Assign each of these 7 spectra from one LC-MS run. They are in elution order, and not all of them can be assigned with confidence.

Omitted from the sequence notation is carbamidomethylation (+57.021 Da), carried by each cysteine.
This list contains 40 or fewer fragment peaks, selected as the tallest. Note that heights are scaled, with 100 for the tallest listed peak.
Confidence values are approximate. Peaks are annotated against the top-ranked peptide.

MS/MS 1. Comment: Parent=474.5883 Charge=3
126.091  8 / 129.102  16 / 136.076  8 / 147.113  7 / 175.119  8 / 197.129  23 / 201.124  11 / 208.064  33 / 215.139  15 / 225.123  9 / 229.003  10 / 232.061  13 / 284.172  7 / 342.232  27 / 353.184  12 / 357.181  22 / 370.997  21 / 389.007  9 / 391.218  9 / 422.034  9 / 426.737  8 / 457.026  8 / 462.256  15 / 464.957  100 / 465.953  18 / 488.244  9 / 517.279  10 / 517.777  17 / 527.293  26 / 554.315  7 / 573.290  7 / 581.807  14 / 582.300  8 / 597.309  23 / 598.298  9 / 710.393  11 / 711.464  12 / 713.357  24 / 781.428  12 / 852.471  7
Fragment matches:
ion	m/z
y1-H2O	129.102
y1	147.113
a2	215.139
b2-H2O	225.123
y2	284.172
b3-H2O	353.184
y7++	391.218
y8++	426.737
y9++	462.256
y10-NH3++	517.777
y5	597.309
y6	710.393
y7	781.428
y8	852.471
Peptide call: Q(+0.98)LQQAAALNAQHK
Est. probability: 70%
Other possibilities: QLQQ(+0.98)AAALNAQHK (20%); QLQ(+0.98)QAAALNAQHK (10%)
The fragments leave the site open.
Source protein: Splicing factor ESS-2 homolog (ESS2, Q96DF8)

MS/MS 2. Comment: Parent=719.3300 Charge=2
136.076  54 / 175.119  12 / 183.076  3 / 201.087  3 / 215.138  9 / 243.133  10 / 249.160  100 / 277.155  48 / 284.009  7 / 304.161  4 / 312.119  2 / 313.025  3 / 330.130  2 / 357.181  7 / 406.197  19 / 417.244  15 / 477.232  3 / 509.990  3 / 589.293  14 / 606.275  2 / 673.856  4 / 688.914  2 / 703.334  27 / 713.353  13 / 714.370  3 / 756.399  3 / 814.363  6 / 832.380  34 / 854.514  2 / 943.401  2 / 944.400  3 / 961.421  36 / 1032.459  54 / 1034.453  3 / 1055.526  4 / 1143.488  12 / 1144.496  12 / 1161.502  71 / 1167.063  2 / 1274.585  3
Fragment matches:
ion	m/z
imm Y	136.076
y1	175.119
int EA-H2O	183.076
int EA	201.087
int LE-CO	215.138
int LE	243.133
a2	249.160
b2	277.155
y2	304.161
int EAE-H2O	312.119
int EAE	330.130
b3	406.197
y3	417.244
b4	477.232
y5	589.293
b5	606.275
y6	703.334
y7-H2O	814.363
y7	832.380
y8-NH3	944.400
y8	961.421
y9	1032.459
y10-H2O	1143.488
y10-H2O 13C	1144.496
y10	1161.502
y11	1274.585
Peptide call: YLEAEENGDLER
Est. probability: 99%
Other possibilities: none
PTMs: none
Monoisotopic mass: 1436.6420 Da
Mass error: +2.4 ppm
Matched intensity: 91%
Backbone bonds with an ion: 10 of 11
Source protein: Splicing factor ESS-2 homolog (ESS2, Q96DF8)

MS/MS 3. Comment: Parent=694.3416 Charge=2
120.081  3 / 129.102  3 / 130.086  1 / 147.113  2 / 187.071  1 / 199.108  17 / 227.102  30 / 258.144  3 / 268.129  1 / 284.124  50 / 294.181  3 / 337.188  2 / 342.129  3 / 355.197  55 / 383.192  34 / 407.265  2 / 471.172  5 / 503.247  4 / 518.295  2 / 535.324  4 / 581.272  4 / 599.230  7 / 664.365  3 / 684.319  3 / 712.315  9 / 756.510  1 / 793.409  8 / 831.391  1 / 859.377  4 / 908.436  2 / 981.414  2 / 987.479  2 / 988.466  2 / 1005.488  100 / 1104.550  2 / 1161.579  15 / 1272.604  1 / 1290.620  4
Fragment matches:
ion	m/z
imm F	120.081
y1-H2O	129.102
y1-NH3	130.086
y1	147.113
int EG	187.071
a2	199.108
b2	227.102
b3	284.124
y2	294.181
int PDE	342.129
a4	355.197
b4	383.192
y3	407.265
int PDEE	471.172
y8++	503.247
y4-NH3	518.295
y4	535.324
int PDEEQ	599.230
y5	664.365
int PDEEQL	712.315
y6	793.409
y7	908.436
b9	981.414
y8-H2O	987.479
y8-NH3	988.466
y8	1005.488
y9	1104.550
y10	1161.579
y11-H2O	1272.604
y11	1290.620
Peptide call: PEGVPDEEQLFK
Est. probability: 99%
Other possibilities: none
PTMs: none
Monoisotopic mass: 1386.6667 Da
Mass error: +1.4 ppm
Matched intensity: 95%
Backbone bonds with an ion: 11 of 11
Source protein: Splicing factor ESS-2 homolog (ESS2, Q96DF8)

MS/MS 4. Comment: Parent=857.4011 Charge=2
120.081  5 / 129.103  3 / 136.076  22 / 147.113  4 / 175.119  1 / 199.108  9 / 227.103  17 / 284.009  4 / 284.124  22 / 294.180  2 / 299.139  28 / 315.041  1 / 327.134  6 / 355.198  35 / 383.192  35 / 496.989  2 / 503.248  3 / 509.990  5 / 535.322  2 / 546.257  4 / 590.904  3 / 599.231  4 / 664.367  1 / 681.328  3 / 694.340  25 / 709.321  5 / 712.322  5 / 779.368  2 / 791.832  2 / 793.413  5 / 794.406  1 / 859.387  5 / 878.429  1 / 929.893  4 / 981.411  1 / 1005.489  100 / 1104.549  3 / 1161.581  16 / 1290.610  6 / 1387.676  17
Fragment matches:
ion	m/z
imm F	120.081
y1-H2O	129.103
imm Y	136.076
y1	147.113
int PE-CO	199.108
int PE	227.103
int PEG	284.124
y2	294.180
a2	299.139
b2	327.134
int PEGV	383.192
y8++	503.248
y4	535.322
int PDEEQ	599.231
y5	664.367
a6	681.328
y12++	694.340
b6	709.321
y6	793.413
y8	1005.489
y9	1104.549
y10	1161.581
y11	1290.610
y12	1387.676
Peptide call: YYPEGVPDEEQLFK
Est. probability: 99%
Other possibilities: none
PTMs: none
Monoisotopic mass: 1712.7934 Da
Mass error: -3.3 ppm
Matched intensity: 82%
Backbone bonds with an ion: 10 of 13
Source protein: Splicing factor ESS-2 homolog (ESS2, Q96DF8)

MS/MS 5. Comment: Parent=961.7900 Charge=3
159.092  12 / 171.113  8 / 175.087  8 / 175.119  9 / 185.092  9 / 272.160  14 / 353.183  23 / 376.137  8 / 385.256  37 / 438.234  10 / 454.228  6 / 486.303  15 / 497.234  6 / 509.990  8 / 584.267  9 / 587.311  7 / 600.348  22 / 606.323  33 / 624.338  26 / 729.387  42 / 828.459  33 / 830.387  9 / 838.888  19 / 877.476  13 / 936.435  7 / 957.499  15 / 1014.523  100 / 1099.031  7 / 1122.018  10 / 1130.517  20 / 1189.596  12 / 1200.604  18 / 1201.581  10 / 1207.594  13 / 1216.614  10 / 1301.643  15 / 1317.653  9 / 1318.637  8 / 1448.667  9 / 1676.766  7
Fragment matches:
ion	m/z
imm W	159.092
b2	171.113
y1	175.119
int PS	185.092
b3	272.160
int PSPA	353.183
int PMM(+15.99)	376.137
y3	385.256
b5-H2O	438.234
y4	486.303
int PGVNE	497.234
int PGVNES	584.267
y5	600.348
b7-H2O	606.323
b7	624.338
y6	729.387
y7	828.459
y14-NH3++	830.387
y14++	838.888
b10	877.476
y8	957.499
y9	1014.523
y20-NH3++	1122.018
y20++	1130.517
b13-H2O	1189.596
y10	1200.604
b13	1207.594
y11	1301.643
y12	1448.667
y14	1676.766
Peptide call: VATPSPAPGVNESPMM(+15.99)TWGEVENTPLR
Est. probability: 85%
Other possibilities: VATPSPAPGVNESPM(+15.99)MTWGEVENTPLR (10%)
The fragments leave the site open.
PTMs: oxidation on M16
Monoisotopic mass: 2882.3579 Da
Mass error: -3.4 ppm
Matched intensity: 88%
Backbone bonds with an ion: 16 of 26
Source protein: Splicing factor ESS-2 homolog (ESS2, Q96DF8)

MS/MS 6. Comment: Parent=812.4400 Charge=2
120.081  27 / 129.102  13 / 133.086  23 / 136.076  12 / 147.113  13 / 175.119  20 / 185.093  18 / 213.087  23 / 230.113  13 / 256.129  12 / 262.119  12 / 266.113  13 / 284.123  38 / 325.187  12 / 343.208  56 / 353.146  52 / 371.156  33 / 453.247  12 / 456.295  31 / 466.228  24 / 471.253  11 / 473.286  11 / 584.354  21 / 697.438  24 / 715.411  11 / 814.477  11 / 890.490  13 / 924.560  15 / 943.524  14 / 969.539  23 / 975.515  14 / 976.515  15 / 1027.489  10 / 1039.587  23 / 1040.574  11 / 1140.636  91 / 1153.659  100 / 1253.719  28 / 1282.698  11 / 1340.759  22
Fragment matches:
ion	m/z
y1	175.119
a2	185.093
b2	213.087
a3	256.129
b3-H2O	266.113
b3	284.123
y3	343.208
b4-H2O	353.146
b4	371.156
y4	456.295
b5-H2O	466.228
y5	584.354
y6	697.438
y8	924.560
y9	1039.587
y10	1140.636
y11	1253.719
y12	1340.759
Peptide call: DPASITDNLLQLPAR
Est. probability: 99%
Other possibilities: none
PTMs: none
Monoisotopic mass: 1622.8628 Da
Mass error: +1.6 ppm
Matched intensity: 58%
Backbone bonds with an ion: 11 of 14
Source protein: Splicing factor ESS-2 homolog (ESS2, Q96DF8)

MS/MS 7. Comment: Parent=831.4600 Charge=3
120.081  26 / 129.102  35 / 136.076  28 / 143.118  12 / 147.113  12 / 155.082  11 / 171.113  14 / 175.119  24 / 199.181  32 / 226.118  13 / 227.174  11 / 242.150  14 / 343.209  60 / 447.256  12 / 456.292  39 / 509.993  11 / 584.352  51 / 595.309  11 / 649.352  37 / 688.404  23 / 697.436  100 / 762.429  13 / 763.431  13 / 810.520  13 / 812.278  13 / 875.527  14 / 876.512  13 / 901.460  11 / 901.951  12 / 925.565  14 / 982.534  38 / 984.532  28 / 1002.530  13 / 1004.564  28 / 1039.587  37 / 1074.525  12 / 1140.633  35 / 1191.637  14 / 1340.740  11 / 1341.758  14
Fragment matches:
ion	m/z
b2-H2O	155.082
y1	175.119
int LL-CO	199.181
int LL	227.174
int LQ	242.150
y3	343.209
y4	456.292
y5	584.352
y6	697.436
y7	810.520
y9	1039.587
y10	1140.633
y12	1340.740
Peptide call: ATRTPLTQDPASITDNLLQLPAR
Est. probability: 90%
Other possibilities: none
PTMs: none
Monoisotopic mass: 2491.3395 Da
Mass error: +7.5 ppm
Matched intensity: 47%
Backbone bonds with an ion: 9 of 22
Source protein: Splicing factor ESS-2 homolog (ESS2, Q96DF8)

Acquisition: Species of origin: Homo sapiens. The method of fragmentation was HCD.